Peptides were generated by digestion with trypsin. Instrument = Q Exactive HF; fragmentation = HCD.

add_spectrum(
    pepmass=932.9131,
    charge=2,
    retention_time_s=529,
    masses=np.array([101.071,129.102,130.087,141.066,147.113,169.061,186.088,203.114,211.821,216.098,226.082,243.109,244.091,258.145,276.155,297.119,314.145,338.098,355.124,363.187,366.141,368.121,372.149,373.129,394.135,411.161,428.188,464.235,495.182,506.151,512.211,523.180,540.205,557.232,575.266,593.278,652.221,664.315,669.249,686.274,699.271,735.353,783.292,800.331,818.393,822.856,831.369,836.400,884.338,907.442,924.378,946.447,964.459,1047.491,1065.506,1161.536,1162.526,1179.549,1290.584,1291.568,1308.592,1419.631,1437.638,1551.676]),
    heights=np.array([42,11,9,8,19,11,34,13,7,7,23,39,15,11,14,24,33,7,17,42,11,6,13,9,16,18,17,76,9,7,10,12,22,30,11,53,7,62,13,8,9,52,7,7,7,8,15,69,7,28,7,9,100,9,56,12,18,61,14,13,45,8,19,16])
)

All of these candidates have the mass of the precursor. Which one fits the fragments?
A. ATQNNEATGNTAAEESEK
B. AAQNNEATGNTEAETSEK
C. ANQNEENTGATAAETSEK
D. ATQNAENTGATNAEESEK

C = ANQNEENTGATAAETSEK.

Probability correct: 99%
Identified fragments: 101.071 = immonium Q | 129.102 = y1-H2O | 130.087 = y1-NH3 | 147.113 = y1 | 169.061 = b2-NH3 | 186.088 = b2 | 216.098 = int(NT) | 226.082 = int(NE-H2O) | 243.109 = int(NQ) | 244.091 = int(NE) | 258.145 = y2-H2O | 276.155 = y2 | 297.119 = b3-NH3 | 314.145 = b3 | 363.187 = y3 | 372.149 = int(QNE) | 411.161 = b4-NH3 | 428.188 = b4 | 464.235 = y4 | 540.205 = b5-NH3 | 557.232 = b5 | 575.266 = y5-H2O | 593.278 = y5 | 664.315 = y6 | 669.249 = b6-NH3 | 686.274 = b6 | 735.353 = y7 | 783.292 = b7-NH3 | 818.393 = y8-H2O | 831.369 = y16-H2O^2+ | 836.400 = y8 | 884.338 = b8-NH3 | 907.442 = y9 | 946.447 = y10-H2O | 964.459 = y10 | 1047.491 = y11-H2O | 1065.506 = y11 | 1161.536 = y12-H2O | 1162.526 = y12-NH3 | 1179.549 = y12 | 1290.584 = y13-H2O | 1291.568 = y13-NH3 | 1308.592 = y13 | 1419.631 = y14-H2O | 1437.638 = y14 | 1551.676 = y15